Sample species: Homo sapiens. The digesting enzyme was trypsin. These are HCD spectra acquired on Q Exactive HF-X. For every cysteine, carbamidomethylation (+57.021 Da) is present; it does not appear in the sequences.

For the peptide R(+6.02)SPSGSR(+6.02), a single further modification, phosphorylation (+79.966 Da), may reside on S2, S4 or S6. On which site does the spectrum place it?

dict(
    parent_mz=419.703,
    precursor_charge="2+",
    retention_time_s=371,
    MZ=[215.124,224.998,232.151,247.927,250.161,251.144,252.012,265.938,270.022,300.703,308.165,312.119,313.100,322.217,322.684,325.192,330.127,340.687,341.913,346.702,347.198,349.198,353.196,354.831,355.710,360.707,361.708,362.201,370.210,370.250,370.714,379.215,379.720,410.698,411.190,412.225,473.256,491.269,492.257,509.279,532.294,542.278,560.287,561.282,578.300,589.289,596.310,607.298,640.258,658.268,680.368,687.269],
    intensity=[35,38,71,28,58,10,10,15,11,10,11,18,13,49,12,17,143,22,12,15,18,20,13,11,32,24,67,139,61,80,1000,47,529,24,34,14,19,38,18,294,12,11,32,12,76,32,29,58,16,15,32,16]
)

The site turns out to be S2: R(+6.02)S(+79.97)PSGSR(+6.02). A modification at S2 accounts for y4 at 412.225 and y5 at 509.279, whereas one at S4 does not. y3 at 325.192, y4 at 412.225 and y5 at 509.279: consistent with S2, not with S6.

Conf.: 99%
Fragment ions: b2-98 = 232.151; y2-18 = 250.161; y2-17 = 251.144; y3-17 = 308.165; b2-18 = 312.119; b2-17 = 313.100; y3 = 325.192; b2 = 330.127; precursor-98(2+) = 370.714; precursor-18(2+) = 410.698; precursor-17(2+) = 411.190; y4 = 412.225; b5-98 = 473.256; y5-18 = 491.269; y5-17 = 492.257; y5 = 509.279; b6-98 = 560.287; y6-98 = 578.300; b6-18 = 640.258; b6 = 658.268